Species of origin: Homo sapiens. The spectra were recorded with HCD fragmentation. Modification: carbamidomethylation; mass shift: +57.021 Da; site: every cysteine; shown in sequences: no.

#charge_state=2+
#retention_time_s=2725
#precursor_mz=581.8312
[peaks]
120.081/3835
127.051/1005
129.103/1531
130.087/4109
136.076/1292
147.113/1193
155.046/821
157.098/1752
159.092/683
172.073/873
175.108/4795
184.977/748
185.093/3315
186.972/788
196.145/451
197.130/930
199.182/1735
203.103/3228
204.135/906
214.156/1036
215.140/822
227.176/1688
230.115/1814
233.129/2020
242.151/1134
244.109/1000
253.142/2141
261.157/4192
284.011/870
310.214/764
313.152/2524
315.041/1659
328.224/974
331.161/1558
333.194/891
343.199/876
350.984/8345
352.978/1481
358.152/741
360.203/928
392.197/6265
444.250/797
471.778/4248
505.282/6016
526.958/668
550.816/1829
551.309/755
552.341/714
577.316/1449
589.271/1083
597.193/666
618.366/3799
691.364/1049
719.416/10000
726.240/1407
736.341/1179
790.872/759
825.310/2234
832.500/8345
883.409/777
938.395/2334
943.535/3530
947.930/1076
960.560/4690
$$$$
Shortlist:
* TTQLTIIMGGK: 0.99
Modifications: none
Elemental formula: C50H91N13O16S
Calculated monoisotopic mass: 1161.6427 Da
Precursor error: +4.4 ppm
Cleavages seen: 9 of 10
Protein match: Anoctamin-6 (ANO6, Q4KMQ2)
Protein positions: 605-615
Organism: Homo sapiens
Annotated peaks: y_1 147.11; y_2 204.14; y_3 261.16; y_4 392.20; y_5 505.28; y_5(2+) 253.14; y_6 618.37; y_7 719.42; y_8 832.50; y_9 960.56; b_2 203.10; b_3 331.16; b_4 444.25; y_1-H2O 129.10; y_1-NH3 130.09; y_9-NH3 943.54; y_9-H2O(2+) 471.78; b_2-H2O 185.09; b_3-H2O 313.15; a_2 175.11; LT-H2O internal 197.13; II-CO internal 199.18; QL-CO internal 214.16; LT internal 215.14; II internal 227.18; TQ internal 230.12; QL internal 242.15; LTI-H2O internal 310.21; LTI internal 328.22; TQL internal 343.20
Apparently also in the isolation window: FNGKPDSLFFNDGQR (3+), giving y_3 360.20; y_5 589.27; y_6 736.34; y_7 883.41